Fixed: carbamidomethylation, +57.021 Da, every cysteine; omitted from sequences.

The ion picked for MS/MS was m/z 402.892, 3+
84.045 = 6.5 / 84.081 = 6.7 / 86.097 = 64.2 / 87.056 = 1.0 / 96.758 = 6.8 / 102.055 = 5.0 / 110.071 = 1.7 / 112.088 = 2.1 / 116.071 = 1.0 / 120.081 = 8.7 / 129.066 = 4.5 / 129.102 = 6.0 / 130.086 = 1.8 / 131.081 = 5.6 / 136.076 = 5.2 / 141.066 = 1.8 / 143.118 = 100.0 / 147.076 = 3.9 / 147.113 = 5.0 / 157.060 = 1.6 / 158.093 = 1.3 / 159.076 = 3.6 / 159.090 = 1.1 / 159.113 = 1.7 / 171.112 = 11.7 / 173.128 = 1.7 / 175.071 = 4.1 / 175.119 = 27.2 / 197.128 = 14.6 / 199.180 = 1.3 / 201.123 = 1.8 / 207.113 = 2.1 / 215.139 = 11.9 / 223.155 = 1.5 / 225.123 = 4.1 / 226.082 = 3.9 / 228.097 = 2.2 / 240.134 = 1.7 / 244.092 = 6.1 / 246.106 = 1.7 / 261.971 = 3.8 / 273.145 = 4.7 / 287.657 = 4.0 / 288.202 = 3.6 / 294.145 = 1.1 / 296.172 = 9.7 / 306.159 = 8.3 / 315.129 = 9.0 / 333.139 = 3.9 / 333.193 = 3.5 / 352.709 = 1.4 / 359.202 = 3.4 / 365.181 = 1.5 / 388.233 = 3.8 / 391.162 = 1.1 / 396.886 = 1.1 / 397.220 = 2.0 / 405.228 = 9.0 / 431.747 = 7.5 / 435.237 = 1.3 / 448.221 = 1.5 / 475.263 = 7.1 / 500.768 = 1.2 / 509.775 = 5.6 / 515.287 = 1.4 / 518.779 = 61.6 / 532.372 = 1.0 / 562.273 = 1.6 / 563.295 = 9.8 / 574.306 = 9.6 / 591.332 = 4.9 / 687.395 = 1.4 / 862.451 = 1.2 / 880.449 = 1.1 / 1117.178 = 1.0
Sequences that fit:
#1 GISSSALPYRR | 99%
PTMs: none; Molecular formula: C52H87N17O16; Monoisotopic mass: 1205.6517 Da; Bonds covered: 7 of 10; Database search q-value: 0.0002; Residues whose order the peaks leave open: G1-I2, P8-R10
Peaks accounted for: 143.118 = a2 | 86.097 = imm(L/I) | 518.779 = y9++ | 175.119 = y1 | 171.112 = b2 | 296.172 = y4++ | 574.306 = y4-NH3 | 431.747 = y7++ | 475.263 = y8++ | 509.775 = y9-H2O++ | 131.081 = SA-CO internal | 136.076 = imm(Y) | 591.332 = y4 | 175.071 = SS internal | 287.657 = y4-NH3++ | 147.076 = SS-CO internal | 333.139 = SSSA internal | 388.233 = y6++ | 159.076 = SA internal | 228.097 = SSA-H2O internal | 112.088 = imm(R-NH3) | 397.220 = p-NH3+++ | 201.123 = IS internal | 141.066 = SA-H2O internal | 240.134 = b3-H2O | 173.128 = IS-CO internal | 246.106 = SSA internal | 157.060 = SS-H2O internal | 352.709 = y5++ | 687.395 = y5-NH3 | 158.093 = y1-NH3 | 396.886 = p-H2O+++

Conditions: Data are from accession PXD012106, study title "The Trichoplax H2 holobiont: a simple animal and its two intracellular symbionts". Organism: Trichoplax sp. H2. Sample conditions: material: whole animals. Enzyme used for proteolysis: trypsin. The peptide ions were fragmented by HCD; the mass spectrometer was Q Exactive.